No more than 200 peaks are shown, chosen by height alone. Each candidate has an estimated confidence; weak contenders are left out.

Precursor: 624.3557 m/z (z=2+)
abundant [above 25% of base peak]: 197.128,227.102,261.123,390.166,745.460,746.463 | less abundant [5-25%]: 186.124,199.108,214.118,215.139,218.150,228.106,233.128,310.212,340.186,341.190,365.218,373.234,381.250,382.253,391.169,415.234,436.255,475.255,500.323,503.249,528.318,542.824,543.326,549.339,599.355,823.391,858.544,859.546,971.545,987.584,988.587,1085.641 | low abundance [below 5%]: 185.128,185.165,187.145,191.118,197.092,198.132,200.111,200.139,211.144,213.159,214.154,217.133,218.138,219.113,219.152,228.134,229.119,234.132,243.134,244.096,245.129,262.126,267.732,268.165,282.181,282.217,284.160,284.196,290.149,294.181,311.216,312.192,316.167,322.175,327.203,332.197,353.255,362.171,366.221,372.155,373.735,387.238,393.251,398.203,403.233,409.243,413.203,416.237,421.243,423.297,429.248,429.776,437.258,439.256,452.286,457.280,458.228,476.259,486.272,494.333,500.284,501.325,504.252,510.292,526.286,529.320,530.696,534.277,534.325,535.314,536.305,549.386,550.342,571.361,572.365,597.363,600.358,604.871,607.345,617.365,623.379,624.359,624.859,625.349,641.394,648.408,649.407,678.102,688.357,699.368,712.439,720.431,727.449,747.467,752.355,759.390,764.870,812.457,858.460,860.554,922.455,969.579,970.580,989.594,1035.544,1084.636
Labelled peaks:
ion	m/z
int. IA	185.128
int. VI-CO	185.165
int. AF-CO	191.118
int. PV	197.128
int. PV isotope	198.132
int. PE-CO	199.108
int. PE-CO isotope	200.111
y2-H2O	200.139
int. IP	211.144
int. VI	213.159
int. EI-CO	215.139
y2	218.150
int. AF	219.113
y2 isotope	219.152
int. PE	227.102
int. PE isotope	228.106
a2	233.128
a2 isotope	234.132
int. EI	243.134
b2	261.123
b2 isotope	262.126
int. VIA	284.196
int. AFA	290.149
int. IPV	310.212
int. IPV isotope	311.216
int. PEI-H2O	322.175
int. IAF	332.197
int. PEI	340.186
int. PEI isotope	341.190
a3	362.171
y3	365.218
y3 isotope	366.221
b3-H2O	372.155
y7^2	373.234
y7^2 isotope	373.735
int. PVIA	381.250
int. PVIA isotope	382.253
b3	390.166
b3 isotope	391.169
int. IAFA	403.233
int. IPVI	423.297
y8^2	429.776
y4	436.255
y4 isotope	437.258
int. EIPV	439.256
a4	475.255
a4 isotope	476.259
b4	503.249
b4 isotope	504.252
int. PVIAF	528.318
int. PVIAF isotope	529.320
int. PEIPV	536.305
y10^2	542.824
y10^2 isotope	543.326
y5	549.339
y5 isotope	550.342
int. PVIAFA	599.355
int. PVIAFA isotope	600.358
precursor^2	624.359
precursor^2 isotope	624.859
y6	648.408
y6 isotope	649.407
b6	699.368
y7	745.460
y7 isotope	746.463
y7 2nd isotope	747.467
b7	812.457
y8	858.544
y8 isotope	859.546
y8 2nd isotope	860.554
y9-H2O	969.579
y9-H2O isotope	970.580
y9	987.584
y9 isotope	988.587
y9 2nd isotope	989.594
y10	1084.636
y10 isotope	1085.641
Sequence: YPEIPVIAFAK (99%)
Elemental formula: C62H94N12O15
Error: +0.5 ppm
Matched intensity: 84%
Protein: Uroporphyrinogen decarboxylase (hemE, Q8KAW2)
Position in protein: 235-245
Species: Chlorobaculum tepidum
Observed mass: 1246.697 Da
Peptide ends: one end was not made by the enzyme
Stretches of unproven order: A10-K11

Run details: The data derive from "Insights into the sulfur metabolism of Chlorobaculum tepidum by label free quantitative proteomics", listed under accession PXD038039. Organism of origin: Chlorobaculum tepidum TLS. Conditions of this sample: material: whole cell lysate; time: 40 hours post incubation. The proteins were cleaved with trypsin. Spectra were acquired by HCD fragmentation.